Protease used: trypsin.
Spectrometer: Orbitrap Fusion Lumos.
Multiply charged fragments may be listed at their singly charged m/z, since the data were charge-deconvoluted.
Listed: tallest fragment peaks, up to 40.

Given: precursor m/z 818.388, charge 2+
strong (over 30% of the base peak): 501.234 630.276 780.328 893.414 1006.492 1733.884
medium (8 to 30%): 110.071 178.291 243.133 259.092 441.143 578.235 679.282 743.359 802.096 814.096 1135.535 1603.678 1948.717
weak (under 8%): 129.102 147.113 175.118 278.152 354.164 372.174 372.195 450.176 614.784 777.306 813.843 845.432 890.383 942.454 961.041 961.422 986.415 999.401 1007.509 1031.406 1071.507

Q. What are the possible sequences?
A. [-17.0265]-QFLEELLTTQC[+57.0215]DR (0.99)

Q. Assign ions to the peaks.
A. y6 (780.328), y7 (893.414), b5 (630.276), y8 (1006.492), b4 (501.234), y5 (679.282), b6 (743.359), y9 (1135.535), y4 (578.235), int EE (259.092), int LE (243.133), int LEE (372.174), b3 (372.195), int LEE-H2O (354.164), y3 (450.176), y1 (175.118)